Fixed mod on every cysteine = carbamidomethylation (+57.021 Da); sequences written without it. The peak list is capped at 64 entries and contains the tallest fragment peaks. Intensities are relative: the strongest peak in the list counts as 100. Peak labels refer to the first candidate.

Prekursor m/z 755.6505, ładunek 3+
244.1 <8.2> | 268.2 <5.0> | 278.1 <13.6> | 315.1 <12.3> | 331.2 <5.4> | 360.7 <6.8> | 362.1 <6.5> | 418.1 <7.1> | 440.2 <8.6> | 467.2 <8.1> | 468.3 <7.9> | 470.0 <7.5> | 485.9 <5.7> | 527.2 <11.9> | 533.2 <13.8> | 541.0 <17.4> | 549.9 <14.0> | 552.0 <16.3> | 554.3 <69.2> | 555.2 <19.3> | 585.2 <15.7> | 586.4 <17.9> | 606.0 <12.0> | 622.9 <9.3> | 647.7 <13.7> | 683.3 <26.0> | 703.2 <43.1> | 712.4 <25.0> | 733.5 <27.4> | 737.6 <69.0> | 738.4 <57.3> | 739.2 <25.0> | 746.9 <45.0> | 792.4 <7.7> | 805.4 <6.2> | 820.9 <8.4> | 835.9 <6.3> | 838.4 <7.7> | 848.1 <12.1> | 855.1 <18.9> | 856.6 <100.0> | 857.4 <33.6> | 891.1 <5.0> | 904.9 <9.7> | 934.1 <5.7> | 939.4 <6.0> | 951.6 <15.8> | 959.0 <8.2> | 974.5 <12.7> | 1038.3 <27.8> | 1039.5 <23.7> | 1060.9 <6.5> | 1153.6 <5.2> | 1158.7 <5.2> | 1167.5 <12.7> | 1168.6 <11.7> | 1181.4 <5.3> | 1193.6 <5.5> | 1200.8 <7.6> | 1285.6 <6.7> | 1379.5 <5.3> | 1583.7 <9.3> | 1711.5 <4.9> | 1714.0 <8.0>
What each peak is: 440.2 = y4-NH3 | 470.0 = b7++ | 485.9 = y9++ | 549.9 = y10++ | 554.3 = y5 | 555.2 = y5 M+1 | 683.3 = y6 | 855.1 = y8 | 856.6 = b14++ | 904.9 = b15++ | 939.4 = b7 | 1038.3 = b8 | 1167.5 = b9 | 1168.6 = b9 M+1 | 1711.5 = b14
Top candidate: [Delta:H(2)C(2)]-M[Oxidation]REDYDSVEQDGDEPGPQR
ID confidence: leaning, 75%
Close rivals: anything else - doubtful, 25%
Measured neutral mass: 2263.930 Da

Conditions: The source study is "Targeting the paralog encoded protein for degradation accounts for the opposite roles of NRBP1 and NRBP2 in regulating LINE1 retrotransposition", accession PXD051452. The sample comes from Homo sapiens. Sample details: strain: MCF-7; material: cells; extract: immunoprecipitate, in-gel trypsin digest. Proteolysis was carried out with trypsin. Low-resolution MS/MS; allow 0.5 m/z on fragment masses.